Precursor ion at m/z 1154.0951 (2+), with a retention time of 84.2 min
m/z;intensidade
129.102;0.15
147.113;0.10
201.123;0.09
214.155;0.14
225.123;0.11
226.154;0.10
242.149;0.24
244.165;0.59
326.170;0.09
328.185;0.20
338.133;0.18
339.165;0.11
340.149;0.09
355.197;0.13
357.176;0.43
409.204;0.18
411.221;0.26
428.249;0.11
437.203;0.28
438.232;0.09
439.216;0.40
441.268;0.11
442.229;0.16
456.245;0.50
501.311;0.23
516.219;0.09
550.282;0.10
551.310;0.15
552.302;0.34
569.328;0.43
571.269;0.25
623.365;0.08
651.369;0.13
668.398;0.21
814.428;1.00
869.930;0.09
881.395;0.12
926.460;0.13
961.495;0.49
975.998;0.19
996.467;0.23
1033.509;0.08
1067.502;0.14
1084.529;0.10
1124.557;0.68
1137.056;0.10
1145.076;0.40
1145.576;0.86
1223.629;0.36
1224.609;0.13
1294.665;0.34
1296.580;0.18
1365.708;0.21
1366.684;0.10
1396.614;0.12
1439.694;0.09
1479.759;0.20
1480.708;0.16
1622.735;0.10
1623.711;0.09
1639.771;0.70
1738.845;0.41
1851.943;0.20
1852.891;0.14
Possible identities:
1) QLDVLVC[+57.0215]NAAVYFPTDKEPK | 0.90
Mods: carbamidomethylation on C7
Precursor mass error: +6.1 ppm
Bond coverage: 15 of 19
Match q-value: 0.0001
Precursor neutral mass: 2306.176 Da
Annotation: y1-H2O 129.10, y1 147.11, a2 214.16, b2-NH3 225.12, y2-H2O 226.15, b2 242.15, y2 244.17, int LDV 328.19, b3-H2O 339.17, b3-NH3 340.15, y3-H2O 355.20, b3 357.18, a4 428.25, b4-H2O 438.23, b4-NH3 439.22, int LDVL 441.27, int PTDK 442.23, b4 456.25, y4 501.31, b5-H2O 551.31, b5-NH3 552.30, b5 569.33, int PTDKE 571.27, b6-NH3 651.37, b6 668.40, y7 814.43, y15++ 869.93, y16++ 926.46, y8 961.50, y17++ 976.00, b9-NH3 996.47, y18++ 1033.51, b10-NH3 1067.50, b10 1084.53, y9 1124.56, precursor-H2O++ 1145.08, precursor-NH3++ 1145.58, y10 1223.63, y11 1294.67, y12 1365.71, y13 1479.76, y14-NH3 1622.74, y14 1639.77, y15 1738.85, y16 1851.94

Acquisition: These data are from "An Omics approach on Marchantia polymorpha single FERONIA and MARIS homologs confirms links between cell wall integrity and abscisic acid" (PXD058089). The analysed material came from Marchantia polymorpha. Proteolysis was carried out with trypsin. The mass spectrometer used was Q Exactive Plus, with HCD as the fragmentation method.